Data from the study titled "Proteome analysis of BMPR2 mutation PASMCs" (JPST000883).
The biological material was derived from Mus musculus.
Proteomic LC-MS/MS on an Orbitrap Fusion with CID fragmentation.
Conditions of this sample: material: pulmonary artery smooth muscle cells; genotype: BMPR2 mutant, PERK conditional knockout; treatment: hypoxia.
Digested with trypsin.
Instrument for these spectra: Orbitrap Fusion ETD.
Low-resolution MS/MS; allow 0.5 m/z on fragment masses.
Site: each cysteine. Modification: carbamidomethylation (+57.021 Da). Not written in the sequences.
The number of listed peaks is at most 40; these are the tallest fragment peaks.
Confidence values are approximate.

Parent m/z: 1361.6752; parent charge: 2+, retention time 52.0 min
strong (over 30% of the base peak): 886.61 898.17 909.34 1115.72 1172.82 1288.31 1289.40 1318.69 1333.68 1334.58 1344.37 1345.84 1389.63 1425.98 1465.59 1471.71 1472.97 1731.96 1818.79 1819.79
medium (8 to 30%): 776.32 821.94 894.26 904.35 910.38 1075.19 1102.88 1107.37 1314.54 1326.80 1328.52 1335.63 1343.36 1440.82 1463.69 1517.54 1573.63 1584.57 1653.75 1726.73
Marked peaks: 1731.96 [y16], 1818.79 [y17], 1471.71 [y14], 1819.79 [y17 isotope], 1172.82 [y24²⁺], 1115.72 [y22²⁺], 904.35 [b10]
What it could be:
1. SYKGGPGSAVSPYPSFNVSSDVAALHK (0.90)
Modifications: none
Elemental formula: C122H184N32O39
Theoretical neutral mass: 2721.3398 Da
Intensity explained: 25%
Bonds covered: 5 of 26
Protein match: Annexin A1 (Anxa1, P10107)
Protein positions: 27-53
Precursor neutral mass: 2721.336 Da